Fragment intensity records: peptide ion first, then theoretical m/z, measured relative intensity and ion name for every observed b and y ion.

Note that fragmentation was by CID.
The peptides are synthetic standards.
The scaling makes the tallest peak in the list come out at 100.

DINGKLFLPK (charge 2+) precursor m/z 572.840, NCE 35
229.118 10.00 "b2"; 244.166 55.76 "y2"; 309.205 0.12 "y5^2+"; 321.184 0.11 "b6^2+";
343.161 4.26 "b3"; 357.250 13.12 "y3"; 373.252 1.59 "y6^2+"; 400.183 5.95 "b4";
401.763 2.73 "y7^2+"; 451.261 0.40 "b8^2+"; 458.784 100.00 "y8^2+"; 499.787 1.58 "b9^2+";
504.318 14.23 "y4"; 515.326 61.62 "y9^2+"; 528.278 3.44 "b5"; 617.402 29.30 "y5";
641.362 7.53 "b6"; 745.497 9.59 "y6"; 788.430 14.58 "b7"; 802.519 36.21 "y7";
901.514 76.46 "b8"; 916.561 47.53 "y8"; 998.567 2.40 "b9"

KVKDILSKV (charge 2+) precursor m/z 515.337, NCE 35
223.652 0.05 "y4^2+"; 228.171 7.40 "b2"; 236.150 0.10 "b4^2+"; 246.181 9.30 "y2";
280.194 0.17 "y5^2+"; 292.692 0.14 "b5^2+"; 333.213 8.62 "y3"; 349.234 0.19 "b6^2+";
356.266 6.41 "b3"; 392.750 1.56 "b7^2+"; 401.755 4.10 "y7^2+"; 446.297 4.79 "y4";
451.289 4.04 "y8^2+"; 456.797 100.00 "b8^2+"; 471.293 9.99 "b4"; 559.381 15.28 "y5";
584.377 4.95 "b5"; 674.408 11.78 "y6"; 697.461 22.67 "b6"; 784.493 31.01 "b7";
802.503 21.41 "y7"; 901.572 17.54 "y8"; 912.588 1.60 "b8"

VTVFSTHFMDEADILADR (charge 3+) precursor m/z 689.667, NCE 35
201.123 2.38 "b2"; 237.637 1.05 "y4^2+"; 290.146 8.91 "y2"; 294.179 1.72 "y5^2+";
300.192 1.15 "b3"; 351.693 0.70 "y6^2+"; 361.183 45.41 "y3"; 386.703 0.34 "b7^2+";
387.211 1.00 "y7^2+"; 447.260 2.23 "b4"; 451.733 1.15 "y8^2+"; 460.237 1.44 "b8^2+";
474.267 85.69 "y4"; 509.246 3.04 "y9^2+"; 534.292 2.06 "b5"; 574.766 4.26 "y10^2+";
583.271 14.58 "b10^2+"; 587.351 27.76 "y5"; 635.340 2.78 "b6"; 647.792 23.96 "b11^2+";
648.300 15.10 "y11^2+"; 683.311 0.50 "b12^2+"; 702.378 48.51 "y6"; 716.830 1.98 "y12^2+";
740.824 95.51 "b13^2+"; 767.354 5.61 "y13^2+"; 772.399 3.03 "b7"; 773.415 21.55 "y7";
810.870 22.80 "y14^2+"; 884.404 63.48 "y15^2+"; 902.458 7.03 "y8"; 919.467 6.46 "b8";
933.938 100.00 "y16^2+"; 946.940 3.40 "b17^2+"; 984.462 12.57 "y17^2+"; 1017.485 12.25 "y9";
1050.508 12.54 "b9"; 1148.525 1.34 "y10"; 1165.535 5.45 "b10"; 1294.577 3.19 "b11";
1295.594 1.13 "y11"; 1365.614 2.02 "b12"; 1432.653 0.13 "y12"; 1480.641 7.97 "b13";
1593.725 0.86 "b14"

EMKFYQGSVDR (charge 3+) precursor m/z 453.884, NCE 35
175.119 2.51 "y1"; 195.096 1.97 "b3^2+"; 195.111 1.97 "y3^2+"; 238.627 5.89 "y4^2+";
261.090 2.23 "b2"; 267.138 12.79 "y5^2+"; 290.146 13.68 "y2"; 331.167 10.46 "y6^2+";
350.162 3.70 "b5^2+"; 389.185 27.49 "b3"; 389.214 27.49 "y3"; 412.698 3.36 "y7^2+";
414.191 6.93 "b6^2+"; 476.246 16.56 "y4"; 486.218 2.43 "b8^2+"; 486.233 2.43 "y8^2+";
533.268 100.00 "y5"; 535.752 3.52 "b9^2+"; 593.266 3.25 "b10^2+"; 661.326 1.80 "y6";
699.317 5.38 "b5"; 824.390 0.28 "y7"; 827.376 3.38 "b6"; 884.397 0.12 "b7";
971.429 0.50 "b8"; 971.458 0.50 "y8"

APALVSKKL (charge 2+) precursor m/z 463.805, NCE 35
169.097 0.27 "b2"; 260.197 15.11 "y2"; 334.211 0.23 "b7^2+"; 344.242 7.10 "y6^2+";
353.218 23.43 "b4"; 388.292 4.73 "y3"; 428.287 100.00 "y8^2+"; 452.287 12.23 "b5";
475.324 26.15 "y4"; 539.319 3.27 "b6"; 574.392 47.36 "y5"; 667.414 11.04 "b7";
687.476 26.32 "y6"; 758.513 30.88 "y7"; 795.509 5.32 "b8"; 855.566 1.94 "y8"

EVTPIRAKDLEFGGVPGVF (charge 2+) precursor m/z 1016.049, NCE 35
322.176 1.33 "y3"; 330.166 1.64 "b3"; 419.229 51.86 "y4"; 427.219 2.69 "b4";
518.297 3.21 "y5"; 540.303 3.33 "b5"; 562.327 1.59 "b10^2+"; 575.319 3.01 "y6";
632.340 2.18 "y7"; 668.351 1.93 "y13^2+"; 696.404 6.28 "b6"; 700.383 4.72 "b12^2+";
728.893 2.17 "b13^2+"; 746.401 1.76 "y14^2+"; 757.404 1.24 "b14^2+"; 767.441 3.40 "b7";
779.409 13.38 "y8"; 802.943 3.55 "y15^2+"; 806.938 11.40 "b15^2+"; 851.470 29.13 "y16^2+";
855.465 8.96 "b16^2+"; 883.975 13.53 "b17^2+"; 895.536 14.86 "b8"; 901.994 11.51 "y17^2+";
908.451 5.91 "y9"; 933.510 88.72 "b18^2+"; 951.528 11.79 "y18^2+"; 1010.563 0.19 "b9";
1021.535 2.75 "y10"; 1123.647 8.50 "b10"; 1136.562 1.69 "y11"; 1252.690 16.42 "b11";
1264.657 2.67 "y12"; 1335.694 1.22 "y13"; 1399.758 11.22 "b12"; 1456.779 6.81 "b13";
1491.795 4.77 "y14"; 1513.801 4.95 "b14"; 1604.880 0.52 "y15"; 1612.869 100.00 "b15";
1709.922 0.24 "b16"

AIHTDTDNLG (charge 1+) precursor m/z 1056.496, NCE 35
322.187 1.27 "b3"; 418.193 0.08 "y4"; 423.235 4.02 "b4"; 519.241 0.26 "y5";
538.262 6.78 "b5"; 634.268 0.26 "y6"; 639.310 4.19 "b6"; 735.316 2.13 "y7";
754.337 15.31 "b7"; 868.380 23.58 "b8"; 872.374 25.44 "y8"; 981.464 100.00 "b9";
985.458 0.34 "y9"